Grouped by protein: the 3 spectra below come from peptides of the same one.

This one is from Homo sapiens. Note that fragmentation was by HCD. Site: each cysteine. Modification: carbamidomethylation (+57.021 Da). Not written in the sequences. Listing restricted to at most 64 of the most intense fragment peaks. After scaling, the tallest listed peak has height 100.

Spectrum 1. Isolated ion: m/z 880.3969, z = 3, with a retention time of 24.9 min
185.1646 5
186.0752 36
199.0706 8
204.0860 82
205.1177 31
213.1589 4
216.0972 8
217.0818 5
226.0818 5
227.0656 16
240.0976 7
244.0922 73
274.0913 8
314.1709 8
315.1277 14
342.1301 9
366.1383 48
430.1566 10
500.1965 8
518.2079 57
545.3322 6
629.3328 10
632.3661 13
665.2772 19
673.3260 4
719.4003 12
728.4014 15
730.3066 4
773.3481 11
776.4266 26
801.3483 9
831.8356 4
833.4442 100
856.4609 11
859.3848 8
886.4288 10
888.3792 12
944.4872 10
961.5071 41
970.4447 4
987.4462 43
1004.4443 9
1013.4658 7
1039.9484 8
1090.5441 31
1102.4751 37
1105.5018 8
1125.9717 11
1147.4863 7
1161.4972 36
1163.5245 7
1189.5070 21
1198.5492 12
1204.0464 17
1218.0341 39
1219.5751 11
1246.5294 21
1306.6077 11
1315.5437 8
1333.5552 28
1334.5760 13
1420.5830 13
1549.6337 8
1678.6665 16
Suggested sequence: DQADGSRASVDSGSSEEQGGSSRALVS
Certainty: confident, 99%
Assigned peaks:
mz,ion
833.44,y9
244.09,b2
987.45,b10
961.51,y10
1218.03,b25++
1102.48,b11
1161.50,b24++
1090.54,y11
205.12,y2
1333.56,b14
776.43,y8
1189.51,b12
1246.53,b13
1678.67,b17
227.07,b2-NH3
315.13,b3
1420.58,b15
632.37,y6
1198.55,y25++
888.38,b9
719.40,y7
1219.58,y12
1306.61,y13
1125.97,b23++
773.35,a8
944.49,y10-NH3
430.16,b4
801.35,b8
1315.54,b14-H2O
216.10,a2
1549.63,b16
1105.50,y23++
199.07,int SE-H2O
545.33,y5
217.08,int SE
185.16,int LV-CO
226.08,b2-H2O
213.16,int LV
730.31,b7

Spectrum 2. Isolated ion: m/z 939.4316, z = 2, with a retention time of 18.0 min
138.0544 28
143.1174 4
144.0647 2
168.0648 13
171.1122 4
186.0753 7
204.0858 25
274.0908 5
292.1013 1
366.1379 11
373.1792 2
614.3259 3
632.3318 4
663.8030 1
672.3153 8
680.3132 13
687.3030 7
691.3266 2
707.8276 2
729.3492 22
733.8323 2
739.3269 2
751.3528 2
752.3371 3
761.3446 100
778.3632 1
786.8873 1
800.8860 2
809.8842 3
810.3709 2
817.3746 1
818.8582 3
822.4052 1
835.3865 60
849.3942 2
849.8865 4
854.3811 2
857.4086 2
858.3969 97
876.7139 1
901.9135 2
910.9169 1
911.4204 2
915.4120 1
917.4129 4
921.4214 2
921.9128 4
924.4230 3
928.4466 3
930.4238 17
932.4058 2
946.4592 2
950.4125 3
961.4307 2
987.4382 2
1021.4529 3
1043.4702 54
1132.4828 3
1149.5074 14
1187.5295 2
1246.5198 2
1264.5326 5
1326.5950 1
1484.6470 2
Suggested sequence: AVADTRDQADGSRASVDSG
Certainty: confident, 99%
Assigned peaks:
mz,ion
761.34,y15++
858.40,b17++
835.39,y9
1043.47,b10
729.35,b7
930.42,precursor-H2O++
1149.51,y12
672.32,b13++
1264.53,y13
171.11,b2
143.12,a2
849.89,b17-NH3++
614.33,b6
950.41,y10
1021.45,y11
752.34,y15-H2O++
928.45,b9
1132.48,y12-NH3
818.86,y16++
932.41,y10-H2O
1246.52,y13-H2O
901.91,b18++
707.83,b14++
800.89,b16++
373.18,int DTR
854.38,y17++
857.41,b8
911.42,b9-NH3
751.35,b15++
849.39,b17-H2O++
1187.53,b12
817.37,y9-H2O
1326.60,b13-NH3
663.80,b13-NH3++
778.36,y8

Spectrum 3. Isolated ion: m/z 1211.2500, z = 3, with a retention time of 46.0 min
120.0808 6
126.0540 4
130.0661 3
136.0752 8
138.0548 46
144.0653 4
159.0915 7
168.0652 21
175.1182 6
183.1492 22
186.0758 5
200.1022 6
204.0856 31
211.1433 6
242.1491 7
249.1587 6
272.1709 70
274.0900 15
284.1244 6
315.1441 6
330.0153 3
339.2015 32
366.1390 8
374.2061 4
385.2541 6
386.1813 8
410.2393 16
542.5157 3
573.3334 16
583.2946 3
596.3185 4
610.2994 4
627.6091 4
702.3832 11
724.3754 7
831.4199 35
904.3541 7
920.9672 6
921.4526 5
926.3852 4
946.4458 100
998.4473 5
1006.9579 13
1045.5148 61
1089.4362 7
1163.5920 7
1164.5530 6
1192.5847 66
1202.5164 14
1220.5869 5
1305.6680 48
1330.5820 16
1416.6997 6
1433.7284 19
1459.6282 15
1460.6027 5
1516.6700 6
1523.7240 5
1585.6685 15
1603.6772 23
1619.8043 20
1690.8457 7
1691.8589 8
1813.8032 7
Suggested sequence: YLCGAHSDGQLQEGSPIQAWQLFVN(deam)EESTIPR
Certainty: fairly confident, 90%
Assigned peaks:
mz,ion
946.45,y8
272.17,y2
1192.58,y10
1045.51,y9
1305.67,y11
831.42,y7
339.20,int PIQ
1603.68,b15
183.15,int PI-CO
1619.80,y13
1433.73,y12
410.24,int PIQA
573.33,y5
1330.58,b12
1585.67,b15-H2O
1459.63,b13
1202.52,b11
1006.96,b19++
702.38,y6
386.18,int QAW
136.08,immonium Y
1691.86,y14 isotope
1089.44,b10
724.38,int PIQAWQ
904.35,b8
242.15,int QL
1813.80,b17
1690.85,y14
159.09,immonium W
211.14,int PI
315.14,int WQ
1416.70,y12-NH3
120.08,immonium F
200.10,int QA
385.25,y3
175.12,y1
1516.67,b14
249.16,a2
1220.59,b22++
998.45,b19-NH3++
596.32,int PIQAW

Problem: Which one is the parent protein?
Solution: Polymeric immunoglobulin receptor (PIGR, P01833).

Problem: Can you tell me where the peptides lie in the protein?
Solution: YLCGAHSDGQLQEGSPIQAWQLFVNEESTIPR (323-354), AVADTRDQADGSRASVDSG (610-628), DQADGSRASVDSGSSEEQGGSSRALVS (616-642).

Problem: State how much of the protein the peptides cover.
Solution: Out of 764 residues, 65; that is 9%.